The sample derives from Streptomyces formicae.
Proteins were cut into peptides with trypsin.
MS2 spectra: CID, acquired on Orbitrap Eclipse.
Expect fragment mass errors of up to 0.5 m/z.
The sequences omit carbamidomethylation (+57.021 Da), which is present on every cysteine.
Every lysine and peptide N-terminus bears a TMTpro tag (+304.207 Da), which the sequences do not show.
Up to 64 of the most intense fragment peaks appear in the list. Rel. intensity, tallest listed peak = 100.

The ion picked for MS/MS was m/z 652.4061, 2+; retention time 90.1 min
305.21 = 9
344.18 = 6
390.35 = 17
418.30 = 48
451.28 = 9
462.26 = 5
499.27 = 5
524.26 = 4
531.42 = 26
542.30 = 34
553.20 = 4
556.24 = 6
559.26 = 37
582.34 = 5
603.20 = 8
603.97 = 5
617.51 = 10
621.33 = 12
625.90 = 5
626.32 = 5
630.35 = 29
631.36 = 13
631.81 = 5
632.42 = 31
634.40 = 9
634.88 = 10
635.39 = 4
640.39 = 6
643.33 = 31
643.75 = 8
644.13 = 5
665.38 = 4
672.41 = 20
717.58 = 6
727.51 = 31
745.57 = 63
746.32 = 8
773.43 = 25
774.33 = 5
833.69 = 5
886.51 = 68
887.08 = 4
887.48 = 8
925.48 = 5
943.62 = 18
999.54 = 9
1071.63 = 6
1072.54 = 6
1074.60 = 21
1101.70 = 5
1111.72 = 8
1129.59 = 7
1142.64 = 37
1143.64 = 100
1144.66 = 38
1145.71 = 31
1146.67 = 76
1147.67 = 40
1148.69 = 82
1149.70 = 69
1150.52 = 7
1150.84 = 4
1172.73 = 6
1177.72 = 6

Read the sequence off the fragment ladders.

Since the precursor at m/z 652.4061 has charge 2+, its neutral mass is 1302.798 Da.

y series, reading in from the C-terminus, initial value water plus a proton (19.018):
y? 462.26: +443.24 = a gap of unknown composition
y? 559.26: +97.00 = P
y? 672.41: +113.15 = L/I
y? 773.43: +101.02 = T
y? 886.51: +113.08 = L/I
Taking the last y ion from MH+ leaves 417.29 = L/I with the terminal +304.21

b-ion ladder, read starting at the N-terminus, from a single proton (1.007):
b1 418.30: +417.29 = L/I with the terminal +304.21
b2 531.42: +113.12 = L/I
b3 632.42: +101.00 = T
b4 745.57: +113.15 = L/I
b6 943.62: +198.05 = possibly P + T, or V + V
b7 1129.59: +185.97 = W
Taking water and the last b ion from MH+ leaves 156.20 = R

b 943.62 plus y 462.26 differs from the neutral mass plus two protons by 101.07 = T

The peptide LLTIPTWR is the match, with a theoretical mass of 1302.798 Da. Telling L from I takes more than these masses.

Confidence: 0.99
Interpreted peaks: 344.18 (y(2)-NH3) | 390.35 (a(1)) | 418.30 (b(1)) | 462.26 (y(3)) | 531.42 (b(2)) | 542.30 (y(4)-NH3) | 559.26 (y(4)) | 632.42 (b(3)) | 643.33 (precursor-H2O++) | 672.41 (y(5)) | 717.58 (a(4)) | 727.51 (b(4)-H2O) | 745.57 (b(4)) | 773.43 (y(6)) | 774.33 (y(6) isotope) | 886.51 (y(7)) | 943.62 (b(6)) | 1101.70 (a(7)) | 1111.72 (b(7)-H2O) | 1129.59 (b(7))